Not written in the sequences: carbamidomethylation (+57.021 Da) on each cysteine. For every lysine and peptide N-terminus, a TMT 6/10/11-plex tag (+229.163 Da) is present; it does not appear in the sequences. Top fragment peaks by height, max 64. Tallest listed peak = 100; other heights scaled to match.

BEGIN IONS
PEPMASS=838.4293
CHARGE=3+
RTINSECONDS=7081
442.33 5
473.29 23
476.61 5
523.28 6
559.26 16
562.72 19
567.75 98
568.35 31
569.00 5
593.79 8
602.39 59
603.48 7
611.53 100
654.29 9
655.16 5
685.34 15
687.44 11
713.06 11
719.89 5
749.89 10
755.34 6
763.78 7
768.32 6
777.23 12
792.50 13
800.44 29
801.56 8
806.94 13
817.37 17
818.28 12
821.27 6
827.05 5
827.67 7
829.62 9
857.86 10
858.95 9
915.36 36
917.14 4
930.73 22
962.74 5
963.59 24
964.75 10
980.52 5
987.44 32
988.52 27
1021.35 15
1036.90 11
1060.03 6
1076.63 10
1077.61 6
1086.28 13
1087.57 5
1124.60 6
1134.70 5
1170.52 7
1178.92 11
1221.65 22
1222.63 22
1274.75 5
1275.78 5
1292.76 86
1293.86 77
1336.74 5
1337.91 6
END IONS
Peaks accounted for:
m/z 523.28: y4
m/z 654.29: y5
m/z 817.37: y6
m/z 987.44: y8
m/z 1124.60: y9
m/z 562.72: y9^2
m/z 1221.65: y10
m/z 611.53: y10^2
m/z 1336.74: y11
m/z 857.86: y14^2
m/z 1086.28: y18^2
m/z 559.26: b3
m/z 687.44: b4
m/z 800.44: b5
m/z 963.59: b6
m/z 1076.63: b7
m/z 1292.76: b9
m/z 792.50: b12^2
m/z 930.73: b14^2
m/z 1060.03: b16^2
m/z 1274.75: b9-H2O
m/z 655.16: y5+i
m/z 801.56: b5+i
m/z 964.75: b6+i
m/z 1077.61: b7+i
m/z 1222.63: y10+i
m/z 1275.78: b9-H2O+i
m/z 1293.86: b9+i
Peptide call: ITDQIYLTDPHGLYMQYGR 99%
Formula: C111[13C]4H174N27[15N]O33S | Theoretical neutral mass: 2512.2623 Da | Mass error: +1.5 ppm | Backbone bonds with an ion: 15 of 18 | Protein match: Uncharacterized protein (PAPYR_13322, A0ABQ8U0H6) | Residues the ladder does not order: T2-D3, Y17-R19

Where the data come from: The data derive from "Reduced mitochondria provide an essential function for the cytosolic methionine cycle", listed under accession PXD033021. The sample analysed here came from Paratrimastix pyriformis. Sample conditions: material: cells; tmt channels: differential centrifugation subcellular fractions (LOPIT). Proteins were cut into peptides with trypsin. Instrument used: Orbitrap Fusion. Fragmentation used: CID. The fragment scans are low resolution (about ±0.5 m/z).